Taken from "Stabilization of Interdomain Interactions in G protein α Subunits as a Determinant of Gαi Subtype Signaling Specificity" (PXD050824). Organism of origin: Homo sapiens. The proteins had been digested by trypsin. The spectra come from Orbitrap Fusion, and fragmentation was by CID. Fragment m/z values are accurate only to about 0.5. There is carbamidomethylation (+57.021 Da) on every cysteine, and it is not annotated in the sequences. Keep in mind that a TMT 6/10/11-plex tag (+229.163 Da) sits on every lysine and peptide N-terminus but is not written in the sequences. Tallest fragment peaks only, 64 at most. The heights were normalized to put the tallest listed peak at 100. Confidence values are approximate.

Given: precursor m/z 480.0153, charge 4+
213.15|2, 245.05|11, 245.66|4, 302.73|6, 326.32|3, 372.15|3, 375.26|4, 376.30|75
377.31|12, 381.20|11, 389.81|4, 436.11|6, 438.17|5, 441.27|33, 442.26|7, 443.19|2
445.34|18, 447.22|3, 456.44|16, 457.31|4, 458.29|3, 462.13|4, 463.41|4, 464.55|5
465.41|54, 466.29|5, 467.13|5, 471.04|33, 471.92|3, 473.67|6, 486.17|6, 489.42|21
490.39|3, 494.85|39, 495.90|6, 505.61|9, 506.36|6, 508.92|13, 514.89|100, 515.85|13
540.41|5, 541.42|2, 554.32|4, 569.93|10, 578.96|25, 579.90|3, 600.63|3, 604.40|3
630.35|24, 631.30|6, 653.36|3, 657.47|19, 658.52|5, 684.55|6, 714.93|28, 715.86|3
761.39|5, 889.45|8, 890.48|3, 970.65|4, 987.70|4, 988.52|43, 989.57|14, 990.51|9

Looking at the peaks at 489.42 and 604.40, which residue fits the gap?
The spacing comes out at 114.98. That corresponds to aspartate (D), residue mass 115.03.

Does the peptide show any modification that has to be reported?
No modifications to list.

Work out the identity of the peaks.
376.30 → y1 +K
489.42 → y2 +I
604.40 → y3 +D
302.73 → y3++
465.41 → y6++ +PDL
514.89 → y7++ +V
578.96 → y8++ +Q
630.35 → b4
761.39 → b5 +M
381.20 → b5++
889.45 → b6 +Q
445.34 → b6++
988.52 → b7 +V
494.85 → b7++
657.47 → b10++ +PDL
714.93 → b11++ +D
456.44 → y6-H2O++
569.93 → y8-H2O++
377.31 → y1 iso1
490.39 → y2 iso1
631.30 → b4 iso1
890.48 → b6 iso1
989.57 → b7 iso1

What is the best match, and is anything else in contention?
{"VEGDMQVPDLDIK": 0.99}

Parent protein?
Neuroblast differentiation-associated protein AHNAK (AHNAK, Q09666), residues 3898 to 3910.

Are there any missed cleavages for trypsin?
None were missed.

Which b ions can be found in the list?
b4, b5, b6, b7, b10 and b11.